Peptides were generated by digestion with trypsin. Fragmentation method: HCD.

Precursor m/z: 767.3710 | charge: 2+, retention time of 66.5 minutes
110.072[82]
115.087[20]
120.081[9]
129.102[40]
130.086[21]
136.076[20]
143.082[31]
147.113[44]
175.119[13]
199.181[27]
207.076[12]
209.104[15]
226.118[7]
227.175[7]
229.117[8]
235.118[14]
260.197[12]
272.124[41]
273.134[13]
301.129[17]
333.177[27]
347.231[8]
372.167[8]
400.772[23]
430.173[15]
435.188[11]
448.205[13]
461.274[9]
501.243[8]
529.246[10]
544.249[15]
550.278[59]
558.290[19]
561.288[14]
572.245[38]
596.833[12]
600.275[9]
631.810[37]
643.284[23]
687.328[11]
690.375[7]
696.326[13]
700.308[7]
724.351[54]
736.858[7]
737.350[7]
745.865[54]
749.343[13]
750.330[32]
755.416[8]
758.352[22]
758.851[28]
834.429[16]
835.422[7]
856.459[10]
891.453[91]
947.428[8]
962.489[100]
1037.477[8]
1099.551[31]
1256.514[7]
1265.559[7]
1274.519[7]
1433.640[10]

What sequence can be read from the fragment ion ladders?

The precursor at m/z 767.3710 with charge 2+ has a neutral mass of 1532.727 Da.

Series: y; read from: C-terminus; start: water plus a proton (19.018):
y1 147.113: +128.095 = K
y2 260.197: +113.084 = L/I
y3 347.231: +87.034 = S
y4 461.274: +114.043 = N
y6 690.375: +229.101 = a gap consistent with Q + T
y8 834.429: +144.054 = a gap consistent with G + S
y9 891.453: +57.024 = G
y10 962.489: +71.036 = A
y11 1099.551: +137.062 = H
What remains between the final y ion and the whole peptide (MH+)? 434.18 = a stretch that the mass alone does not identify

b series, read from the N-terminus, beginning at a proton (1.007):
b? 143.082: +142.075 = a gap consistent with A + A
b? 272.124: +129.042 = E
b? 435.188: +163.064 = Y
b? 572.245: +137.057 = H
b? 643.284: +71.039 = A
b? 700.308: +57.024 = G

Reading, N- to C-terminus: <gap 142.075>EYHAG<gap 144.054><gap 229.101>NSLK (unresolved stretches are given as masses). Leu and Ile weigh the same, so both are written L.

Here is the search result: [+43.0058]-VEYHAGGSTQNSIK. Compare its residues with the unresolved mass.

142.075 Da is [+43.0058]-V, whose residues add up to 142.074.
144.054 Da is GS, whose residues add up to 144.053.
229.101 Da is TQ, whose residues add up to 229.106.
The whole peptide comes to 1532.722 Da, against 1532.727 measured.

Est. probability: 99%
Ions assigned:
immonium H	110.072
a1	115.087
y1-H2O	129.102
y1-NH3	130.086
immonium Y	136.076
b1	143.082
y1	147.113
HA internal	209.104
y2	260.197
b2	272.124
YH-CO internal	273.134
YH internal	301.129
y3	347.231
YHA internal	372.167
EYH internal	430.173
b3	435.188
y4	461.274
a4	544.249
y11^2	550.278
b4	572.245
y12^2	631.810
b5	643.284
y13-H2O^2	687.328
y6	690.375
y13^2	696.326
b6	700.308
precursor-NH3^2	758.851
y8	834.429
y9	891.453
y10	962.489
y11	1099.551